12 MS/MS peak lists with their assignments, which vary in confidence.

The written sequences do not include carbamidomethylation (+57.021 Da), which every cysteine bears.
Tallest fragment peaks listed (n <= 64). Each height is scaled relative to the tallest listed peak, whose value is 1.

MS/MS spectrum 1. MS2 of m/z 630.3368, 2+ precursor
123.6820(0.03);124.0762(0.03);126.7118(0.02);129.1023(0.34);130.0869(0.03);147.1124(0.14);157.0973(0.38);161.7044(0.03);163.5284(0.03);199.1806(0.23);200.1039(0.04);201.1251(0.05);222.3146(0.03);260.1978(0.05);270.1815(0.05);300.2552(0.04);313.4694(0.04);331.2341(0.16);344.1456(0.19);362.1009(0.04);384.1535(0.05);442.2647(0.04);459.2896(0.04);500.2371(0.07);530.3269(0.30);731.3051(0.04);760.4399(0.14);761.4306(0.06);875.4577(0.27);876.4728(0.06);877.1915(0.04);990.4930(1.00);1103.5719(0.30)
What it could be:
1) [+43.0058]-LIDDMVAQAIK: 85%
2) another sequence or form: 15%
Modified residues: carbamylation on the N-terminus
Molecular formula: C54H94N14O18S
Mass error: -0.1 ppm
Matched intensity: 82%
Marked peaks: 147.1124 y1 +K | 260.1978 y2 +I | 331.2341 y3 +A | 459.2896 y4 +Q | 530.3269 y5 +A | 760.4399 y7 +MV | 875.4577 y8 +D | 990.4930 y9 +D | 1103.5719 y10 +I | 157.0973 b1 +[+43.0058]-L | 270.1815 b2 +I | 500.2371 b4 +DD | 130.0869 y1-NH3 | 442.2647 y4-NH3 | 129.1023 a1 | 200.1039 internal AQ | 344.1456 internal IDD | 362.1009 internal DDM

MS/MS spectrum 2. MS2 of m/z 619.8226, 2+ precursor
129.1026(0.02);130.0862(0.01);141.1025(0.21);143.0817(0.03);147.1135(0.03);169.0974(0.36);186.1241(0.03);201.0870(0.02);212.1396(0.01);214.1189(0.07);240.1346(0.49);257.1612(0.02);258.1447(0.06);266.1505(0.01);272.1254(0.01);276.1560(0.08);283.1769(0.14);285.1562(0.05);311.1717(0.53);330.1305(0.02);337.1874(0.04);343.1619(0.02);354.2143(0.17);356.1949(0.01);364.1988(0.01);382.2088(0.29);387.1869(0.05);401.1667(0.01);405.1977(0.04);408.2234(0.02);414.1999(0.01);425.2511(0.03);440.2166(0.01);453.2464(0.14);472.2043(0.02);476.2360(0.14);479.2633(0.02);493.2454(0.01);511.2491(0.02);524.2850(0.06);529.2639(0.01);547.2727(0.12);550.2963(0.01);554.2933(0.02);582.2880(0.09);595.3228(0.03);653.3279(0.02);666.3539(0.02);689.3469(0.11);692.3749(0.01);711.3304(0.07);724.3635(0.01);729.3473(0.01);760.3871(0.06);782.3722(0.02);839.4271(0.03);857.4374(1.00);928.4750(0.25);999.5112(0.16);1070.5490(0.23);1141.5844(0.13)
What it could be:
1) PAAAAPAAAAAEEK: 99%
Modified residues: none
Molecular formula: C53H87N15O19
Mass error: +0.3 ppm
Matched intensity: 90%
Specificity: one end was not made by the enzyme
Marked peaks: 147.1135 y1 +K | 276.1560 y2 +E | 405.1977 y3 +E | 476.2360 y4 +A | 547.2727 y5 +A | 689.3469 y7 +AA | 760.3871 y8 +A | 857.4374 y9 +P | 928.4750 y10 +A | 999.5112 y11 +A | 1070.5490 y12 +A | 1141.5844 y13 +A | 169.0974 b2 +PA | 240.1346 b3 +A | 311.1717 b4 +A | 382.2088 b5 +A | 479.2633 b6 +P | 550.2963 b7 +A | 692.3749 b9 +AA | 129.1026 y1-H2O | 130.0862 y1-NH3 | 258.1447 y2-H2O | 387.1869 y3-H2O | 529.2639 y5-H2O | 839.4271 y9-H2O | 364.1988 b5-H2O | 141.1025 a2 | 212.1396 a3 | 283.1769 a4 | 354.2143 a5 | 143.0817 internal AA | 201.0870 internal AE | 214.1189 internal AAA | 272.1254 internal AAE | 285.1562 internal AAAA | 330.1305 internal AEE | 343.1619 internal AAAE | 401.1667 internal AAEE | 453.2464 internal PAAAAA

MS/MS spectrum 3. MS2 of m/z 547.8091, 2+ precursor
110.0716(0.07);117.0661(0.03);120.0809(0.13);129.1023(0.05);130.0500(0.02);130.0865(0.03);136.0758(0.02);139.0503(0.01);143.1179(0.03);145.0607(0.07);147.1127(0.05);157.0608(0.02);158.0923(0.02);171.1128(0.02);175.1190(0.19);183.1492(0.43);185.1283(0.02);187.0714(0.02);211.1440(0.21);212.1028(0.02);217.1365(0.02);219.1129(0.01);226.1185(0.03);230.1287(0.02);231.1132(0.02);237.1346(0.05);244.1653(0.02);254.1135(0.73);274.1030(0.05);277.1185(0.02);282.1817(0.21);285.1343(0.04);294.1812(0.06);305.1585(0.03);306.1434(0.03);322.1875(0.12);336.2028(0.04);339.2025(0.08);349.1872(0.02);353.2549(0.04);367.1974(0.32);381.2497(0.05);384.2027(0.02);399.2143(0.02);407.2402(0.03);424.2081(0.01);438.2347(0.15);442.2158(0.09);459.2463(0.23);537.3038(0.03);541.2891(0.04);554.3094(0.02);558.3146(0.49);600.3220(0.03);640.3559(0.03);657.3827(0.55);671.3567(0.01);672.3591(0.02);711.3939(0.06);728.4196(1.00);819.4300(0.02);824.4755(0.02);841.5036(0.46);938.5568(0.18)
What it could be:
1) [+27.9949]-GAPLAVVHFR: 90%
Modified residues: formylation on the N-terminus
Molecular formula: C51H79N15O12
Mass error: +0.4 ppm
Matched intensity: 90%
Marked peaks: 175.1190 y1 +R | 322.1875 y2 +F | 459.2463 y3 +H | 558.3146 y4 +V | 657.3827 y5 +V | 728.4196 y6 +A | 841.5036 y7 +L | 938.5568 y8 +P | 157.0608 b2 +[+27.9949]-GA | 254.1135 b3 +P | 367.1974 b4 +L | 438.2347 b5 +A | 537.3038 b6 +V | 158.0923 y1-NH3 | 305.1585 y2-NH3 | 442.2158 y3-NH3 | 541.2891 y4-NH3 | 640.3559 y5-NH3 | 711.3939 y6-NH3 | 824.4755 y7-NH3 | 139.0503 b2-H2O | 349.1872 b4-H2O | 226.1185 a3 | 339.2025 a4 | 143.1179 internal AV-CO | 171.1128 internal AV | 183.1492 internal PL-CO | 185.1283 internal LA | 211.1440 internal PL | 237.1346 internal VH | 282.1817 internal APL | 285.1343 internal HF | 336.2028 internal VVH | 381.2497 internal PLAV | 384.2027 internal VHF | 407.2402 internal AVVH | 110.0716 H immonium | 120.0809 F immonium

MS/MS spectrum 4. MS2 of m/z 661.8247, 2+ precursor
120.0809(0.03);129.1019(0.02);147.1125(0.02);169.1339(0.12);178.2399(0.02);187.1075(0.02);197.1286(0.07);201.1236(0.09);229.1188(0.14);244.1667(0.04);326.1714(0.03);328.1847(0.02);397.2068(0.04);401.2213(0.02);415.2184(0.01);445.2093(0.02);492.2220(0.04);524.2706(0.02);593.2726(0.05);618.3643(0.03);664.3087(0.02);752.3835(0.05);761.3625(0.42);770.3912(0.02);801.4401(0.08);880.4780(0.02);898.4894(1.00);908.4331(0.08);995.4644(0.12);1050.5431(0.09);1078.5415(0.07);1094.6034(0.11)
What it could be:
1) LN[+0.9840]VSFPATGCQK: 98%
Modified residues: deamidation on N2
Molecular formula: C57H91N15O19S
Mass error: +0.9 ppm
Matched intensity: 37%
Marked peaks: 147.1125 y1 +K | 492.2220 y4 +GCQ | 593.2726 y5 +T | 664.3087 y6 +A | 761.3625 y7 +P | 908.4331 y8 +F | 995.4644 y9 +S | 229.1188 b2 +LN[+0.9840] | 328.1847 b3 +V | 415.2184 b4 +S | 129.1019 y1-H2O | 397.2068 b4-H2O | 201.1236 a2 | 120.0809 F immonium

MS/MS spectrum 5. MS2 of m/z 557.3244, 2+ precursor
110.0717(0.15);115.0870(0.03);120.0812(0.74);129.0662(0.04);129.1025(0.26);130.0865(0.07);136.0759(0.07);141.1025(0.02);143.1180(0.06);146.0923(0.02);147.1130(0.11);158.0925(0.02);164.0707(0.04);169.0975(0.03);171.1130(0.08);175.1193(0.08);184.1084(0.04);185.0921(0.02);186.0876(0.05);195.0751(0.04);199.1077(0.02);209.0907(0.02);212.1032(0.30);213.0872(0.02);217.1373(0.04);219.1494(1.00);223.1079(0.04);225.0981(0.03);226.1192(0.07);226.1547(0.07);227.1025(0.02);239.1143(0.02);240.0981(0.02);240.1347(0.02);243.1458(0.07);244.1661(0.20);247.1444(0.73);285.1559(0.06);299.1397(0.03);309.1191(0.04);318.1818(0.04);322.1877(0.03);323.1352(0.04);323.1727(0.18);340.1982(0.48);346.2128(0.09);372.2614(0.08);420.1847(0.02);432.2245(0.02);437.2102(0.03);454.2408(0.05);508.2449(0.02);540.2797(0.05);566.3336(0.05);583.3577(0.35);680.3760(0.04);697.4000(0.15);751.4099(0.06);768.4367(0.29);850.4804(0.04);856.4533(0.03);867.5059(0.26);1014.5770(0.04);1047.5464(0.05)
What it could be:
1) VFVANPNKPK: 99%
Modified residues: none
Molecular formula: C52H84N14O13
Mass error: +0.0 ppm
Matched intensity: 81%
Marked peaks: 147.1130 y1 +K | 244.1661 y2 +P | 372.2614 y3 +K | 583.3577 y5 +PN | 697.4000 y6 +N | 768.4367 y7 +A | 867.5059 y8 +V | 1014.5770 y9 +F | 247.1444 b2 +VF | 346.2128 b3 +V | 129.1025 y1-H2O | 130.0865 y1-NH3 | 226.1547 y2-H2O | 566.3336 y5-NH3 | 680.3760 y6-NH3 | 751.4099 y7-NH3 | 850.4804 y8-NH3 | 219.1494 a2 | 143.1180 internal VA-CO | 158.0925 internal AN-CO | 171.1130 internal VA | 184.1084 internal NP-CO | 186.0876 internal AN | 212.1032 internal NP | 243.1458 internal NK | 285.1559 internal VAN | 318.1818 internal FVA | 340.1982 internal PNK | 432.2245 internal FVAN | 454.2408 internal NPNK | 120.0812 F immonium

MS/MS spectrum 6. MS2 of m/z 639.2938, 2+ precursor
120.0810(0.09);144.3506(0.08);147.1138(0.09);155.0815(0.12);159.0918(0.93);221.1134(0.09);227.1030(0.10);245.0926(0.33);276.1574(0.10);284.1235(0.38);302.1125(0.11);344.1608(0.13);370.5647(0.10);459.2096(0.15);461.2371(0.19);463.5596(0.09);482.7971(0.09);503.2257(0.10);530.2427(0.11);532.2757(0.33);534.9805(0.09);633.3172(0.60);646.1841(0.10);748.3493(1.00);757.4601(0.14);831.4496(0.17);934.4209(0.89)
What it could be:
1) FN[-17.0265]VWDTAGQEK: 75%
2) another sequence or form: 25%
Marked peaks: 147.1138 y1 +K | 276.1574 y2 +E | 461.2371 y4 +GQ | 532.2757 y5 +A | 633.3172 y6 +T | 748.3493 y7 +D | 934.4209 y8 +W | 245.0926 b2 +FN[-17.0265] | 344.1608 b3 +V | 530.2427 b4 +W | 459.2096 y8-NH3(2+) | 302.1125 internal WD | 120.0810 F immonium | 159.0918 W immonium

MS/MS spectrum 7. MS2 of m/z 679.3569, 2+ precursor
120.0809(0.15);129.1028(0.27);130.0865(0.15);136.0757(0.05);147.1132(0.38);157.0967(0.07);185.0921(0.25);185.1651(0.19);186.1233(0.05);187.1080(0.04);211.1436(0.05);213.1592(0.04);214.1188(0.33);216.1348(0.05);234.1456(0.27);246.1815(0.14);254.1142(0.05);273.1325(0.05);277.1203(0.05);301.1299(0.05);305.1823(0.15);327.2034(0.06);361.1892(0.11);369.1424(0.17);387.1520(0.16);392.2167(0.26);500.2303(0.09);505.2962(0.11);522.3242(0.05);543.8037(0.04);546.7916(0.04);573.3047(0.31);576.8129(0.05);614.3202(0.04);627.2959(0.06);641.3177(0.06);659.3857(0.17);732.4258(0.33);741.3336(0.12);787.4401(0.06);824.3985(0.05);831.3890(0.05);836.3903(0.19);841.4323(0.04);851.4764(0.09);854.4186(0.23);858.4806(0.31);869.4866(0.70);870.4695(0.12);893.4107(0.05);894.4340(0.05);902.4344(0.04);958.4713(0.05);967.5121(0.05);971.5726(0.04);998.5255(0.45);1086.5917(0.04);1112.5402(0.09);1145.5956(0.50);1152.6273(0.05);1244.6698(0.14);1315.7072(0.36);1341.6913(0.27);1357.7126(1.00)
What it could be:
1) [+27.9949]-GVSDLAQHYLVK: 85%
2) another sequence or form: 15%
Modified residues: formylation on the N-terminus
Molecular formula: C61H96N16O19
Mass error: -3.3 ppm
Matched intensity: 39%
Marked peaks: 147.1132 y1 +K | 246.1815 y2 +V | 522.3242 y4 +YL | 659.3857 y5 +H | 787.4401 y6 +Q | 858.4806 y7 +A | 971.5726 y8 +L | 1086.5917 y9 +D | 543.8037 y9(2+) | 185.0921 b2 +[+27.9949]-GV | 387.1520 b4 +SD | 500.2303 b5 +L | 836.3903 b8 +AQH | 1112.5402 b10 +YL | 129.1028 y1-H2O | 130.0865 y1-NH3 | 505.2962 y4-NH3 | 254.1142 b3-H2O | 369.1424 b4-H2O | 157.0967 a2 | 1357.7126 precursor | 136.0757 Y immonium

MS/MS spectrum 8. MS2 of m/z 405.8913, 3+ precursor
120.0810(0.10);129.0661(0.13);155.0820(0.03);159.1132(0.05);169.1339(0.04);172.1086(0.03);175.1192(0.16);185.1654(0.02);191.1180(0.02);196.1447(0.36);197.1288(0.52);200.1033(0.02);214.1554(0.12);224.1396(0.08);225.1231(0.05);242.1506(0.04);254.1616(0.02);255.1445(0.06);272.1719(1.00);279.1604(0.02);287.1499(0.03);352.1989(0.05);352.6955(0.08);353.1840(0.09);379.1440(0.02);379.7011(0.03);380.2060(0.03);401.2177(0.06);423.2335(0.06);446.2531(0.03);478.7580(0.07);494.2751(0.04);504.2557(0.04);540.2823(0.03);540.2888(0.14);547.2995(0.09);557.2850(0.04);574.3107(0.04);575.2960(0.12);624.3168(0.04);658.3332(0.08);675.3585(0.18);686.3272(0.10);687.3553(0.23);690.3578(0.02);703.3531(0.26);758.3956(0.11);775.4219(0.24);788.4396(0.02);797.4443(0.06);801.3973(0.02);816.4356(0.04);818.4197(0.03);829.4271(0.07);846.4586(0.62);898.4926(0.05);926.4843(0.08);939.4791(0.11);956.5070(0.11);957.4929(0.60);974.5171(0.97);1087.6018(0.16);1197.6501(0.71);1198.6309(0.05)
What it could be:
1) QIQAAFREPR: 99%
Modified residues: none
Molecular formula: C53H86N18O15
Mass error: +0.1 ppm
Matched intensity: 63%
Specificity: one end was not made by the enzyme
Marked peaks: 175.1192 y1 +R | 272.1719 y2 +P | 401.2177 y3 +E | 279.1604 y4(2+) +R | 352.6955 y5(2+) +F | 775.4219 y6 +A | 846.4586 y7 +A | 974.5171 y8 +Q | 1087.6018 y9 +I | 242.1506 b2 +QI | 254.1616 y2-H2O | 255.1445 y2-NH3 | 540.2888 y4-NH3 | 687.3553 y5-NH3 | 758.3956 y6-NH3 | 379.7011 y6-NH3(2+) | 829.4271 y7-NH3 | 956.5070 y8-H2O | 957.4929 y8-NH3 | 478.7580 y8-H2O(2+) | 224.1396 b2-H2O | 225.1231 b2-NH3 | 352.1989 b3-H2O | 353.1840 b3-NH3 | 423.2335 b4-H2O | 494.2751 b5-H2O | 797.4443 b7-H2O | 926.4843 b8-H2O | 214.1554 a2 | 172.1086 internal QA-CO | 200.1033 internal QA | 446.2531 internal AAFR | 504.2557 internal AFRE | 120.0810 F immonium

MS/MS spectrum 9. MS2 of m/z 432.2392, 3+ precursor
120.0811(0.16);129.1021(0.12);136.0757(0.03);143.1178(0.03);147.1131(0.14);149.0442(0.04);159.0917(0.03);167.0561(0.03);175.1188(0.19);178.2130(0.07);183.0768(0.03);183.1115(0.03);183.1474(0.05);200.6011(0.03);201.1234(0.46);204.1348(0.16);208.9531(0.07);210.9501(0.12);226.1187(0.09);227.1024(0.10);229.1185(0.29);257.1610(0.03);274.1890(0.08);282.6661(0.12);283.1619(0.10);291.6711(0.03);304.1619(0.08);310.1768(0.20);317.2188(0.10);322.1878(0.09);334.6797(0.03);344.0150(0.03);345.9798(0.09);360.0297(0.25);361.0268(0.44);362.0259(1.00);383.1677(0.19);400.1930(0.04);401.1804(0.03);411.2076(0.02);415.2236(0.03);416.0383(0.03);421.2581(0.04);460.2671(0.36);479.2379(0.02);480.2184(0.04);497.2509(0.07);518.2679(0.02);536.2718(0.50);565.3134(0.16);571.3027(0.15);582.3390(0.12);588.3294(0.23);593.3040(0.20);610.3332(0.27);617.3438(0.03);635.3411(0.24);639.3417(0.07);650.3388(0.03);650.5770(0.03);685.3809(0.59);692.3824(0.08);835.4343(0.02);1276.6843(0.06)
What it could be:
1) QN[+0.9840]RPIPQWVR: 95%
Modified residues: deamidation on N2
Molecular formula: C58H91N19O15
Mass error: +1.2 ppm
Matched intensity: 31%
Marked peaks: 175.1188 y1 +R | 274.1890 y2 +V | 460.2671 y3 +W | 588.3294 y4 +Q | 685.3809 y5 +P | 400.1930 b3 +QN[+0.9840]R | 200.6011 b3(2+) | 497.2509 b4 +P | 610.3332 b5 +I | 835.4343 b7 +PQ | 257.1610 y2-NH3 | 571.3027 y4-NH3 | 334.6797 y5-NH3(2+) | 383.1677 b3-NH3 | 479.2379 b4-H2O | 480.2184 b4-NH3 | 593.3040 b5-NH3 | 582.3390 a5 | 159.0917 W immonium

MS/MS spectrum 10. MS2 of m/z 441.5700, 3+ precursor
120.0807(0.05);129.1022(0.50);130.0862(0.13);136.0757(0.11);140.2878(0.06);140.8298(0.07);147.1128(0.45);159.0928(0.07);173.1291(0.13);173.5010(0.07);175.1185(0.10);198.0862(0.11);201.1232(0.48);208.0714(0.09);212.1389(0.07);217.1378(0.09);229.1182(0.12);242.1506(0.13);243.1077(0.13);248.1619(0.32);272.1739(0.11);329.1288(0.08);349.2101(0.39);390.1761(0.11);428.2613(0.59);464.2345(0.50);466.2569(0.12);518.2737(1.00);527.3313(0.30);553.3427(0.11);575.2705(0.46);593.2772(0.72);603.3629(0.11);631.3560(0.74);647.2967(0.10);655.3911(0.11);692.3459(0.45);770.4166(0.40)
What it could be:
1) KFGGGAIVEN[+0.9840]TTK: 99%
Modified residues: deamidation on N10
Molecular formula: C58H95N15O20
Mass error: +0.3 ppm
Matched intensity: 69%
Marked peaks: 147.1128 y1 +K | 248.1619 y2 +T | 349.2101 y3 +T | 464.2345 y4 +N[+0.9840] | 593.2772 y5 +E | 692.3459 y6 +V | 518.2737 b6 | 631.3560 b7 +I | 129.1022 y1-H2O | 130.0862 y1-NH3 | 575.2705 y5-H2O | 603.3629 a7 | 201.1232 internal VE-CO | 229.1182 internal VE | 242.1506 internal GAI | 243.1077 internal GGGA | 120.0807 F immonium

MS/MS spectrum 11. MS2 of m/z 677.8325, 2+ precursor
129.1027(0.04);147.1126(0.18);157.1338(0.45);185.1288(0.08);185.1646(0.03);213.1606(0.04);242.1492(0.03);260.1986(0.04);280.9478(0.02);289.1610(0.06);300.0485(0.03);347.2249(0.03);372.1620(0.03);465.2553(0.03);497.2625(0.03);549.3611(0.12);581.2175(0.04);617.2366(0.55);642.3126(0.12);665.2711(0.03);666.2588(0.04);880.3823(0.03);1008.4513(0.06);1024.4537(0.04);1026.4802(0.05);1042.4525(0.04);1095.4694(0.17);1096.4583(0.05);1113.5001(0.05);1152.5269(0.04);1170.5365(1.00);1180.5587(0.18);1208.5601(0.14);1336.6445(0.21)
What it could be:
1) AIGSGSEGAQQSLK + a sodium ion in place of a proton (+21.982 Da) (site open): 90%
Marked peaks: 147.1126 y1 +K | 260.1986 y2 +L | 347.2249 y3 +S | 1026.4802 y10 | 1113.5001 y11 +S | 1170.5365 y12 +G | 642.3126 y13(2+) +I | 185.1288 b2 +AI | 242.1492 b3 +G | 880.3823 b10 | 1008.4513 b11 +Q | 1095.4694 b12 +S | 1208.5601 b13 +L | 129.1027 y1-H2O | 1152.5269 y12-H2O | 157.1338 a2 | 1180.5587 a13

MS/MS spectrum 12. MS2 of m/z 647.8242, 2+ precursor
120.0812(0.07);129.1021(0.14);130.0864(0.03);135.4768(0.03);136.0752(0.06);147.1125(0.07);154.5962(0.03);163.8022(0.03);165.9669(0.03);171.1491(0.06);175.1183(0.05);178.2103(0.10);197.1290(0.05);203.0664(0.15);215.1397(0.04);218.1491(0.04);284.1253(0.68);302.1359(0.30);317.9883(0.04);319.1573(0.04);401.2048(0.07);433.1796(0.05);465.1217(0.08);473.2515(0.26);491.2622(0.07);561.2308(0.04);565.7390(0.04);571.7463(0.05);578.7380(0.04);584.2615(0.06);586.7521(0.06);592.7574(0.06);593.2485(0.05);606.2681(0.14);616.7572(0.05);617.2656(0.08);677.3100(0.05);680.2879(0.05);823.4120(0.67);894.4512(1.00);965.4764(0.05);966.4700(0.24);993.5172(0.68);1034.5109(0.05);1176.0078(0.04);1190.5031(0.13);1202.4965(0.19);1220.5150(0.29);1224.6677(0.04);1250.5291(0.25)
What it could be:
1) DSVVAGFQW[+15.9949]AAK: 75%
2) another sequence or form: 25%
Marked peaks: 147.1125 y1 +K | 218.1491 y2 +A | 491.2622 y4 +W[+15.9949]A | 823.4120 y7 +GFQ | 894.4512 y8 +A | 993.5172 y9 +V | 203.0664 b2 +DS | 302.1359 b3 +V | 401.2048 b4 +V | 129.1021 y1-H2O | 130.0864 y1-NH3 | 473.2515 y4-H2O | 284.1253 b3-H2O | 120.0812 F immonium

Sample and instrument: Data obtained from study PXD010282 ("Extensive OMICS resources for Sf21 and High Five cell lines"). Species in the dataset: Spodoptera frugiperda and Trichoplusia ni. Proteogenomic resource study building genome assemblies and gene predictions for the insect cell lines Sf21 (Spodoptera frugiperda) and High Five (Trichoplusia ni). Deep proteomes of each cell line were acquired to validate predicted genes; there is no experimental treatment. Digestion of the proteins employed trypsin. Multiply charged fragments may be listed at their singly charged m/z, since the data were charge-deconvoluted.